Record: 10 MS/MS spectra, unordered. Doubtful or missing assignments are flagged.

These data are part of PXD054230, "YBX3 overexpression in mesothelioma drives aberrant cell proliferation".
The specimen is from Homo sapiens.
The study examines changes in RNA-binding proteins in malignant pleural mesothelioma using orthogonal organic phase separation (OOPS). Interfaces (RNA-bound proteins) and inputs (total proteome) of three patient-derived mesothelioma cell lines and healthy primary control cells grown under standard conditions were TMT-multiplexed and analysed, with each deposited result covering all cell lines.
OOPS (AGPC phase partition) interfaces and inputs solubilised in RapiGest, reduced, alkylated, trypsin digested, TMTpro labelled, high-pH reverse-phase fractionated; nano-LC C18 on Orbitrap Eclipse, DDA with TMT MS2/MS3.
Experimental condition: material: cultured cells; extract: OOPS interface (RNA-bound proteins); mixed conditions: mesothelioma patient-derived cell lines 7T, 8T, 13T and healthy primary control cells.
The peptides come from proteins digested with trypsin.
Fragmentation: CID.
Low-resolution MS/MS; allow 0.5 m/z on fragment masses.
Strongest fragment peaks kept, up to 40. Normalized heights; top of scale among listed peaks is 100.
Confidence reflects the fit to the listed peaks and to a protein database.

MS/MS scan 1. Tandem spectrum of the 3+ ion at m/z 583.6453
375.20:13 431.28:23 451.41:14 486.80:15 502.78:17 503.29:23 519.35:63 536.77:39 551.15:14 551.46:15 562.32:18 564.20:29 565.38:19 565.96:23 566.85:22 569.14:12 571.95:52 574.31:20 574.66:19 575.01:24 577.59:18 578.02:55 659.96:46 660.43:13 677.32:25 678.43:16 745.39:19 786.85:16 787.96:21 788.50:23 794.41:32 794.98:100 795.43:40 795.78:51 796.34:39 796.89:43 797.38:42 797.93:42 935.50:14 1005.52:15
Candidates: not identified

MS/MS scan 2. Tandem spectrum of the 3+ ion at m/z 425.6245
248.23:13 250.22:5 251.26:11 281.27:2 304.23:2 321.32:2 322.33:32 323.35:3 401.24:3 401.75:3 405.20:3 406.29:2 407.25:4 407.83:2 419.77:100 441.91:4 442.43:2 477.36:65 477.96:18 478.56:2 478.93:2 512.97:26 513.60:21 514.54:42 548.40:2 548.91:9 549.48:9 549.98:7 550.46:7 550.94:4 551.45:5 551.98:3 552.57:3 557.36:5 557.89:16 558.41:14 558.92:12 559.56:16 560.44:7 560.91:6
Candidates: unknown

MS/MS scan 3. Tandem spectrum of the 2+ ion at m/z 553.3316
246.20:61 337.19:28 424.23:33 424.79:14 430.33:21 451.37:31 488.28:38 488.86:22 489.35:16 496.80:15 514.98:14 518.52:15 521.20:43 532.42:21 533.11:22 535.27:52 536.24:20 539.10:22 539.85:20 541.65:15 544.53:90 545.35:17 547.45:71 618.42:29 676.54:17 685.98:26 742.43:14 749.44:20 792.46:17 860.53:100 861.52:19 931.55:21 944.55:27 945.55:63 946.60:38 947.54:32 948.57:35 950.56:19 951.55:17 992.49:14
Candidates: none found

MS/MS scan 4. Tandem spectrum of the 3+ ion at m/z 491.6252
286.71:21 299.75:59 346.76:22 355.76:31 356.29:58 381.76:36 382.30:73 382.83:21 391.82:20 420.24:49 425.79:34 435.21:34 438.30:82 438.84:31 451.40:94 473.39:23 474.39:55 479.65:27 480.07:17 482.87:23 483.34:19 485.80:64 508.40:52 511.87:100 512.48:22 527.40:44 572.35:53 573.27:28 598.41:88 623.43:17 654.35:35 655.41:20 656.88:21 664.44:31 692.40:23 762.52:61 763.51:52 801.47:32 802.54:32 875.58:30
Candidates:
#1 (+304.21)-SRGRGGM(+15.99)K(+304.21)	tentative
#2 (+304.21)-VASEALM(+15.99)K(+304.21)	speculative
Another sequence also explains some of the peaks.
Marked peaks (first sequence): {"y1+": 451.40, "y2+": 598.41, "y5++": 435.21, "b6+": 875.58, "b6++": 438.30, "b7++": 511.87, "parent-H2O+++": 485.80}

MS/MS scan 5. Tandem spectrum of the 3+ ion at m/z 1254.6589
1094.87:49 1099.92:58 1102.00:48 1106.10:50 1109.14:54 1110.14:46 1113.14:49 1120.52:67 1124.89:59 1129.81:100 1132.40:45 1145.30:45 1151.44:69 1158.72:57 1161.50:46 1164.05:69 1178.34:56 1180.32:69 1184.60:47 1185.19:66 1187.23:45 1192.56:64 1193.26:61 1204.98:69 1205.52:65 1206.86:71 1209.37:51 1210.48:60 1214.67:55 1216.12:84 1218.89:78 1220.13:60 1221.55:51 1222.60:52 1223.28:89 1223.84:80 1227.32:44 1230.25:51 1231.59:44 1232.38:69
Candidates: no peptide assigned

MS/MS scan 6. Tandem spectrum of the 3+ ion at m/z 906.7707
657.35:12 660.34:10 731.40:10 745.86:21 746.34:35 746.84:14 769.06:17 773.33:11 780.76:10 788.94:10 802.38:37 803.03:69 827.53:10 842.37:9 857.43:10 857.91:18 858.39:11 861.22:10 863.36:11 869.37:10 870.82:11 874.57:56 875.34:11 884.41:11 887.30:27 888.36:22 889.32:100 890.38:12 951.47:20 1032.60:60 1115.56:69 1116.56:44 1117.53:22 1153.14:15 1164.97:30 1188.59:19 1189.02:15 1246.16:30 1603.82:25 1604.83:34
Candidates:
#1 (+304.21)-QASAAQEAQEDGLPDTSSAAAADPL	tentative
Marked peaks: {"y9+": 802.38, "y12+": 1115.56, "b12++": 746.34, "b13+": 1603.82, "y12+ iso1": 1116.56}

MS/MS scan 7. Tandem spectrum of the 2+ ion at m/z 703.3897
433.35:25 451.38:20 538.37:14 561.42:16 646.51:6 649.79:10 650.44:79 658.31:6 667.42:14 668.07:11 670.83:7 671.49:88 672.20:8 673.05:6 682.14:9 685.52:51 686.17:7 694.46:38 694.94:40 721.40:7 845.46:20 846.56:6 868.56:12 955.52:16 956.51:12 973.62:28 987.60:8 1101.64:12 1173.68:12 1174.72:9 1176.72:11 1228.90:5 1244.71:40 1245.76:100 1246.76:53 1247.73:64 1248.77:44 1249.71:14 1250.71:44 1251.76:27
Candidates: no reliable match

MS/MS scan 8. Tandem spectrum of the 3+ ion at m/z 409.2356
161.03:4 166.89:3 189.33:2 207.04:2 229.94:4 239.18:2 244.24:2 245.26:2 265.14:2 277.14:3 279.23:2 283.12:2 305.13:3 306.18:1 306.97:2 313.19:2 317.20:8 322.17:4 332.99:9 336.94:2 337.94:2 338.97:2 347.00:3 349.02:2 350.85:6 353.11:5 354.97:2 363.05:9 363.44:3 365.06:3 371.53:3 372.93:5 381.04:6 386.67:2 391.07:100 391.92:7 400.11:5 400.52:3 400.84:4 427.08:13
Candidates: unknown

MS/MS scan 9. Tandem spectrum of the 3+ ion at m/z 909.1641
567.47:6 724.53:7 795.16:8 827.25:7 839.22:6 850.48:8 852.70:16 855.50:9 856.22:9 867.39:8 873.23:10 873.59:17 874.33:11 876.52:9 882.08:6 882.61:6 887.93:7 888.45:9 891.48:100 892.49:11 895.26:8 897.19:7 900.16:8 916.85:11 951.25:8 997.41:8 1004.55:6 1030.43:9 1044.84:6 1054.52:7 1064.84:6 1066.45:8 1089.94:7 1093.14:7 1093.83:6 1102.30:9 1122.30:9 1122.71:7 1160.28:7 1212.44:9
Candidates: no peptide assigned

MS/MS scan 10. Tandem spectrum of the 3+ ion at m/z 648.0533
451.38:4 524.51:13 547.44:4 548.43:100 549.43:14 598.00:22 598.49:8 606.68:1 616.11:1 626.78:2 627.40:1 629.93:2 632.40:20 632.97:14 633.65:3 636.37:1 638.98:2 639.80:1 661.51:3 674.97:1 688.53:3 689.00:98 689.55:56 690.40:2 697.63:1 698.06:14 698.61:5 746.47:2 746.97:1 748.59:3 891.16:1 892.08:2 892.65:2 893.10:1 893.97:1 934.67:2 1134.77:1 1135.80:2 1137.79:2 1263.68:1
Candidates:
#1 (+304.21)-AIDTTQLFSLPK(+304.21)	fair
Marked peaks: {"y1+": 451.38, "y2+": 548.43, "y3+": 661.51, "y4+": 748.59, "b7++": 524.51, "b8++": 598.00, "b10++": 698.06, "b11++": 746.47, "b9-H2O++": 632.40, "b10-H2O++": 689.00, "y2+ iso1": 549.43}